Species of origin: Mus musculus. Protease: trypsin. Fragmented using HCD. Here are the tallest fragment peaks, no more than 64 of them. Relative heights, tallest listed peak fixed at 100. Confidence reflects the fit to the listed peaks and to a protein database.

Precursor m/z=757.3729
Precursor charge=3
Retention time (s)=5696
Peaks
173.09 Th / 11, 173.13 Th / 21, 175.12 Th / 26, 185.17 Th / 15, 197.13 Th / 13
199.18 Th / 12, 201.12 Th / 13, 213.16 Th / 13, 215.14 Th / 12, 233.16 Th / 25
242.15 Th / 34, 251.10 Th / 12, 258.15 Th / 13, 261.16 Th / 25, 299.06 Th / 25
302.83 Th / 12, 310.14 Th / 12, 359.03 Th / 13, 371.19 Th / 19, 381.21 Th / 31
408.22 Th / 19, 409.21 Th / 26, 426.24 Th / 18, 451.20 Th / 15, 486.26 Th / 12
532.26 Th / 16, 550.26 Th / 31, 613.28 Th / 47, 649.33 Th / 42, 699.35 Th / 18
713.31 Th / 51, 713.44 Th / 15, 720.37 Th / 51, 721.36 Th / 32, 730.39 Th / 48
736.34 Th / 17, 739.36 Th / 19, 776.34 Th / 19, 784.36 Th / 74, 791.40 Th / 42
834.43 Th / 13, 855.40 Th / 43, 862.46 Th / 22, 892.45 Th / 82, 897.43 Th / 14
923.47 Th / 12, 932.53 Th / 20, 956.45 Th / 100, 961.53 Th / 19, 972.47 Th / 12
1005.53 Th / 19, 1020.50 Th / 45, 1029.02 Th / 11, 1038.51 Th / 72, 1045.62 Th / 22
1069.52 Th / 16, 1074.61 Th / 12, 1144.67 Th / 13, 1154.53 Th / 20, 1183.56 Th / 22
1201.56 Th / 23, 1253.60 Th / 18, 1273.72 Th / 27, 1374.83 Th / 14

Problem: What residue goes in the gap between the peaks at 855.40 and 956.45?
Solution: The residue matching the gap of 101.05 is threonine (T), residue mass 101.05.

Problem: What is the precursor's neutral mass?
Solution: (m/z − 1.00728) × 3 = 2269.097 Da.

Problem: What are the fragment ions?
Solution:
| m/z | ion |
|---|---|
| 956.45 | y8+ |
| 892.45 | y8-CH4SO+ |
| 784.36 | y6+ |
| 1038.51 | b10+ |
| 713.31 | y5+ |
| 720.37 | y6-CH4SO+ |
| 613.28 | internal PESLAD |
| 1020.50 | b10-H2O+ |
| 855.40 | y7+ |
| 791.40 | y7-CH4SO+ |
| 649.33 | y5-CH4SO+ |
| 721.36 | b7-H2O+ |
| 550.26 | y4+ |
| 409.21 | b4-NH3+ |
| 175.12 | y1+ |
| 1201.56 | b11+ |
| 1183.56 | b11-H2O+ |
| 173.13 | internal TV-CO |
| 408.22 | b4-H2O+ |
| 739.36 | b7+ |
| 1005.53 | y9-CH4SO+ |
| 426.24 | b4+ |
| 532.26 | y4-H2O+ |
| 1069.52 | y9+ |
| 451.20 | y3+ |
| 197.13 | internal VP |
| 834.43 | b8-H2O+ |
| 258.15 | y2-CH4SO+ |
| 201.12 | internal TV |
| 215.14 | internal IT |
| 310.14 | b3-NH3+ |
| 972.47 | y17++ |
| 486.26 | y4-CH4SO+ |
| 923.47 | b9+ |
| 173.09 | internal TA |

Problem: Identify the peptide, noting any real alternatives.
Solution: QPTVPESLADYITAAYVEM[+15.9949]R
How sure: 0.99

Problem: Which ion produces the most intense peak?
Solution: Identity of m/z 956.45: y8+ - the last 8 residues (TAAYVEMR), charge 1+.

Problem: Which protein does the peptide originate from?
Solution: DNA replication licensing factor MCM7 (Mcm7, Q61881), residues 570 to 589.

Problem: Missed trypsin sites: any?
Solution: No site was missed.